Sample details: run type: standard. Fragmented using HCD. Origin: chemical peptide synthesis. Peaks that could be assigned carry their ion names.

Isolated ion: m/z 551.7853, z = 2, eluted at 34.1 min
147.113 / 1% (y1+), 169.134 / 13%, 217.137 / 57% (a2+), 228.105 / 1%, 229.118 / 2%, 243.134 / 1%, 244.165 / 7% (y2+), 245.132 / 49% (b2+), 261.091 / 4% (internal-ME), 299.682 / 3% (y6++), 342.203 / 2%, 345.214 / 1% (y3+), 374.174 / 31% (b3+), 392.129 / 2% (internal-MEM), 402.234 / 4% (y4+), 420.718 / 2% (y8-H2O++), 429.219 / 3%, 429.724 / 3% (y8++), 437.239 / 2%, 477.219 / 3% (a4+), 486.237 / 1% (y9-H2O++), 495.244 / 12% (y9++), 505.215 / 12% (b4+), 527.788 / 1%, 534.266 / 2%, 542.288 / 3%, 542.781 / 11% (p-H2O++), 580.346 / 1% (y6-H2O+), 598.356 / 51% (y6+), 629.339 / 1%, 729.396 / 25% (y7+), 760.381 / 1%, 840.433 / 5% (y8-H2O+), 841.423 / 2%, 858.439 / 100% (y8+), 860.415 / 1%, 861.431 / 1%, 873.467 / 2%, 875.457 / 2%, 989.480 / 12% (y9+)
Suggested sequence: LMEMPVGTPK
Assignment confidence: 99%
Molecular formula: C48H83N11O14S2
Theoretical neutral mass: 1101.5562 Da
Precursor error: -0.2 ppm
Backbone bonds with an ion: 8 of 9
Precursor neutral mass: 1101.556 Da
Order not fixed by the main ion series: P5-V6